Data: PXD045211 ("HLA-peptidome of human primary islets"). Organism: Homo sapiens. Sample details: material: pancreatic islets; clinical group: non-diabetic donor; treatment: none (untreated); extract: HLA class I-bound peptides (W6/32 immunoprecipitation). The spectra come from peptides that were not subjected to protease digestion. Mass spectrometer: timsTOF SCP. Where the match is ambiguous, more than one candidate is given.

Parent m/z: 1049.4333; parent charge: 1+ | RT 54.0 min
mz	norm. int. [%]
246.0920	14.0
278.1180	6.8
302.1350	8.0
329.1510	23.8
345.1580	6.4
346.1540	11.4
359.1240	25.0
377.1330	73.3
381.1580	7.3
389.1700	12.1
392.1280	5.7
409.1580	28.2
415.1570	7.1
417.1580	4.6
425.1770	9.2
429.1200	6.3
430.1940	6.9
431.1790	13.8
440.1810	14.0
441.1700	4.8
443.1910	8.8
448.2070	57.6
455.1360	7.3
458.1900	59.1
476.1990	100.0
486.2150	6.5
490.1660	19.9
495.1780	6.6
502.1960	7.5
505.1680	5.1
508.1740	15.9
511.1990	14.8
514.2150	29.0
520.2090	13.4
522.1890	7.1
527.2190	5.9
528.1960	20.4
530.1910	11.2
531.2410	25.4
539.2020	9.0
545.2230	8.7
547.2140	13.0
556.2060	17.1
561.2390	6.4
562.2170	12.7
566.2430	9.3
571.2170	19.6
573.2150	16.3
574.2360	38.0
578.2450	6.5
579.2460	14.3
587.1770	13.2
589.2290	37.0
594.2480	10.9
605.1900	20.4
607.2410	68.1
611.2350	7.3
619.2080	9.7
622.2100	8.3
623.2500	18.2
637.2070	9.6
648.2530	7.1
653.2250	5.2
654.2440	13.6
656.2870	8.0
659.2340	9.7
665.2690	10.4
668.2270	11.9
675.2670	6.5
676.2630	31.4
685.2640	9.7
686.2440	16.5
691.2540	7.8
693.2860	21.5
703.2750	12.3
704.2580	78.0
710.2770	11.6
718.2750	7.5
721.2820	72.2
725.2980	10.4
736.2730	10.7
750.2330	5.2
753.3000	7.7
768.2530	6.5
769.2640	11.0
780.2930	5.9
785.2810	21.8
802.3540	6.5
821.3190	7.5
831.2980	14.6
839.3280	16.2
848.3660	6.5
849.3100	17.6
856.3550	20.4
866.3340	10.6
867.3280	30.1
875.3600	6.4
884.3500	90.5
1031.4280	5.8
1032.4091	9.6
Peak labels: 329.1510 y2 +YF; 443.1910 y3 +N; 574.2360 y4 +M; 875.3600 y7 +SDV; 377.1330 b4; 476.1990 b5 +V; 607.2410 b6 +M; 721.2820 b7 +N; 884.3500 b8 +Y; 425.1770 y3-18; 656.2870 y5-17; 359.1240 b4-18; 458.1900 b5-18; 589.2290 b6-18; 703.2750 b7-18; 704.2580 b7-17; 866.3340 b8-18; 867.3280 b8-17; 448.2070 a5; 579.2460 a6; 693.2860 a7; 856.3550 a8; 1031.4280 precursor-18; 1032.4091 precursor-17; 246.0920 int(MN); 278.1180 int(NY); 302.1350 int(SDV); 345.1580 int(VMN); 389.1700 int(SSDV); 409.1580 int(MNY)
Peptide candidates:
1) SSSDVMNYF (confidence 99%)
PTMs: none
Theoretical neutral mass: 1048.4172 Da
Mass error: +8.4 ppm
Matched intensity: 55%
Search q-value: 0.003
Species: Homo sapiens